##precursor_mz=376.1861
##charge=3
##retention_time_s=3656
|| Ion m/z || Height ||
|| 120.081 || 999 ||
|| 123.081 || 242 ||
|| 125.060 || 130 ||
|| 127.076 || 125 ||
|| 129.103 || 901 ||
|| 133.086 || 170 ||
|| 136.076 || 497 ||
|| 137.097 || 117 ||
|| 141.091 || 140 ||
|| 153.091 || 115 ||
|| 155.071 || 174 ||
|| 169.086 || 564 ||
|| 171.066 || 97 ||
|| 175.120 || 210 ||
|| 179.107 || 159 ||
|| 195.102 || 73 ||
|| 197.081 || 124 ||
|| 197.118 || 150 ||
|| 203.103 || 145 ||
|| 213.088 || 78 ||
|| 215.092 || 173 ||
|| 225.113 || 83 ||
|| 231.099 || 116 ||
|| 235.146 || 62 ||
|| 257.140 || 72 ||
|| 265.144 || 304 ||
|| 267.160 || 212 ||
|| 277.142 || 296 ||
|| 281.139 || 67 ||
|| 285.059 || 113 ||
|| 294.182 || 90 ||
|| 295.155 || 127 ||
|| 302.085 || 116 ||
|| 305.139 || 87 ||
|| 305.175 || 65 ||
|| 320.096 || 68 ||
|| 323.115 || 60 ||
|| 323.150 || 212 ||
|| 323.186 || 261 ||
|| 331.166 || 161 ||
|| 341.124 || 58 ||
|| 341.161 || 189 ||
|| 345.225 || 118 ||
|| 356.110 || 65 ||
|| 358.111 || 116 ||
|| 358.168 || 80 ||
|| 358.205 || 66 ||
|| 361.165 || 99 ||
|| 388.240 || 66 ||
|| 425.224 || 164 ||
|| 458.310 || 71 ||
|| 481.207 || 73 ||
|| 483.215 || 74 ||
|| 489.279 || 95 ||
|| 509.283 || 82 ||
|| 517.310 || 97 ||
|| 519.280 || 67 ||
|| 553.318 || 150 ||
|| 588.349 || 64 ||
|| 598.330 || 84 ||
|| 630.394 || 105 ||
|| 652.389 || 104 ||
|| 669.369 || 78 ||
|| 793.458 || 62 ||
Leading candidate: TEEDVKMKF
Certainty: very strong
PTMs: none
Elemental formula: C49H79N11O17S
Calculated monoisotopic mass: 1125.5376 Da
Explained intensity: 18%
Bonds covered: 5 of 8
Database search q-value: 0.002
Order taken from the database: T1-E2, E3-D4, K8-F9
Identified fragments:
imm F 120.081
y_3 425.224
y_4 553.318
a_2 203.103
b_2 231.099
y_5 652.389
y_2 294.182
b_2-H2O 213.088

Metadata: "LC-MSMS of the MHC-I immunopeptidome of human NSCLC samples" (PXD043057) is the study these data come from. The sample comes from Homo sapiens. Sample conditions: material: lung tumor tissue; clinical group: non-small cell lung carcinoma; extract: MHC class I immunoprecipitation (W6/32), eluted peptides. Protease treatment was omitted before the peptides were measured. The spectra were recorded on orbitrap.